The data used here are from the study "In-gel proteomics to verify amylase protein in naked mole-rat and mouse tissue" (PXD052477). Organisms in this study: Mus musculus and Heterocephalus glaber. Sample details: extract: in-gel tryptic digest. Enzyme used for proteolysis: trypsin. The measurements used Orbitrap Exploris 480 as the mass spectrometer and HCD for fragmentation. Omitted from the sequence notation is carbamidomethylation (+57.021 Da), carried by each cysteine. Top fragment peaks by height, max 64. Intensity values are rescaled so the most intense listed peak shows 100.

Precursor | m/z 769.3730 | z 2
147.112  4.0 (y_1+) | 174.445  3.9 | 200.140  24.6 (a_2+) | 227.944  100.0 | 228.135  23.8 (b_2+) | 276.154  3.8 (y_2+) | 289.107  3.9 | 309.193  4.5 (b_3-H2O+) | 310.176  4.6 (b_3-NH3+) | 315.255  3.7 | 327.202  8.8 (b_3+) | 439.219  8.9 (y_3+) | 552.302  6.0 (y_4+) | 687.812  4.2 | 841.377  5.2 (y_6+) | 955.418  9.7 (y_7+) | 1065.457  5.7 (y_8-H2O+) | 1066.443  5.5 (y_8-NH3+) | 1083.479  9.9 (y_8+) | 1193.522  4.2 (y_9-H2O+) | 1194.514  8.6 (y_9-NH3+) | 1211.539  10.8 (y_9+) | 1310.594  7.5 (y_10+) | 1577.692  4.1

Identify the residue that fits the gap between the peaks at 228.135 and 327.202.
Observed difference: 99.067. Matching residue: valine (V). Residue mass: 99.068.

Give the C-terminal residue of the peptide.
Lysine, i.e. K.

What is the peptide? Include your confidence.
- NLVQQNCELYEK (firm)

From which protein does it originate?
Albumin (Alb, A0AAX6NVW4, Heterocephalus glaber), residues 424 to 435 (not unique: other genes encoding it, 1).

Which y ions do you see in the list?
y1, y2, y3, y4, y6, y7, y8, y9 and y10.